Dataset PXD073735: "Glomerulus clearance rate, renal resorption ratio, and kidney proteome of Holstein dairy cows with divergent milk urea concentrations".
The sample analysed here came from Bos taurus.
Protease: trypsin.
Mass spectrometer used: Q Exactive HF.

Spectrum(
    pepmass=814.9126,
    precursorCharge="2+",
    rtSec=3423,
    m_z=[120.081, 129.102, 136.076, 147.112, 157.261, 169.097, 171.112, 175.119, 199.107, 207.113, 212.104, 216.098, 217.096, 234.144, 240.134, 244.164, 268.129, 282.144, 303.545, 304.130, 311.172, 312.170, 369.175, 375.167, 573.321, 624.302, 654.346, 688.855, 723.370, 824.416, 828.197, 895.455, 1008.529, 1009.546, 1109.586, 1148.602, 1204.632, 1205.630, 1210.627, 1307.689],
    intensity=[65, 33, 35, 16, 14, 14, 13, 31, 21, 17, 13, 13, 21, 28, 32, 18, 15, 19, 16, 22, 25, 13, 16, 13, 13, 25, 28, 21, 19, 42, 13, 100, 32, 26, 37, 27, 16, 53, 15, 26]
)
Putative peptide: FSSPTTIATVM[+31.9898]NLSK
Estimated confidence: 0.85
Alternatives: -
PTMs: dioxidation on M11 | Monoisotopic mass: 1627.8127 Da | Mass error: -1.3 ppm | Cleavages seen: 10 of 14 | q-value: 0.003
Explained peaks:
- immonium F, 120.081
- y1-H2O, 129.102
- y1, 147.112
- int(PT-CO), 171.112
- int(PT), 199.107
- a2, 207.113
- b2-H2O, 217.096
- y2, 234.144
- b3-H2O, 304.130
- y5, 624.302
- y12^2, 654.346
- y13-H2O^2, 688.855
- y6, 723.370
- y7, 824.416
- y8, 895.455
- y9, 1008.529
- y10, 1109.586
- y11, 1210.627
- y12, 1307.689